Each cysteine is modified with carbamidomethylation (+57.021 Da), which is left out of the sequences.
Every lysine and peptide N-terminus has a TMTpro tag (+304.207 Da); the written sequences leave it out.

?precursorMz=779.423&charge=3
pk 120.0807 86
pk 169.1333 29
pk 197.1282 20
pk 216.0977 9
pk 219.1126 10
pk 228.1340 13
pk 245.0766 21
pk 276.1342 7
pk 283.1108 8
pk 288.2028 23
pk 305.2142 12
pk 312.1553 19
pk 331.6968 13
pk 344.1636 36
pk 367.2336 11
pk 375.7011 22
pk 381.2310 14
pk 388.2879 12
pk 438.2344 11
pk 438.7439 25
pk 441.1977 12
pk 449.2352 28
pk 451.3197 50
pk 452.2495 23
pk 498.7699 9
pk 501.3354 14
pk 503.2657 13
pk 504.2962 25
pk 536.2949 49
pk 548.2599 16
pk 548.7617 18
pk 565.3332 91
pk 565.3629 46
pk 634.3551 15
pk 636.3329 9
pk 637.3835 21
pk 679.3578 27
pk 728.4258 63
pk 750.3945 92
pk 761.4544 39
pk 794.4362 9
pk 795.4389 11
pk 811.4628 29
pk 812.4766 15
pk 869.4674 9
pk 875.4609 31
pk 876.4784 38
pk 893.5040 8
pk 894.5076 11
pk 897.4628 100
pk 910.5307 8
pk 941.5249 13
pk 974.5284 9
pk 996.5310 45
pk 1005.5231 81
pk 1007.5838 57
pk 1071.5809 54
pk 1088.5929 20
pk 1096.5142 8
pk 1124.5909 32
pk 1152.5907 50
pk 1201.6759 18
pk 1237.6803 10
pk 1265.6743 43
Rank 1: M[Oxidation]LPVDEFLPVM[Oxidation]YNK, secure
PTMs: oxidation on M1 and oxidation on M11
Elemental formula: C95[13C]14H172N18[15N]4O29S2
Calculated monoisotopic mass: 2335.2453 Da
Bond coverage: 12 of 13
From protein: Procollagen galactosyltransferase 2 (COLGALT2, Q8IYK4)
Organism: Homo sapiens
Observed mass: 2335.247 Da
Order not fixed by the main ion series: P3-V4
Fragment matches:
- y1, 451.3197
- y2, 565.3629
- y3, 728.4258
- y4, 875.4609
- y4++, 438.2344
- y5, 974.5284
- y6, 1071.5809
- y6++, 536.2949
- b1, 452.2495
- b2, 565.3332
- b4, 761.4544
- b5, 876.4784
- b6, 1005.5231
- b7, 1152.5907
- b8, 1265.6743
- y4-CH4SO, 811.4628
- y5-CH4SO, 910.5307
- y6-CH4SO, 1007.5838
- y6-CH4SO++, 504.2962
- b2-CH4SO, 501.3354
- b6-CH4SO, 941.5249
- b7-CH4SO, 1088.5929
- b8-CH4SO, 1201.6759
- a7, 1124.5909
- a8, 1237.6803
- int PV-CO, 169.1333
- int PV, 197.1282
- int DE, 245.0766
- int PVD, 312.1553
- int PVM[Oxidation], 344.1636
- int PVDE, 441.1977
- imm. F, 120.0807
- intact tag, 305.2142

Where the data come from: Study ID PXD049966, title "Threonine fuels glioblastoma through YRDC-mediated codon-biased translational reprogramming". Sample from Homo sapiens. Conditions of this sample: strain: GSC456; material: glioblastoma stem cells; health: glioblastoma; fraction: 04. The digestion used trypsin. Data were collected with HCD fragmentation on Orbitrap Fusion Lumos.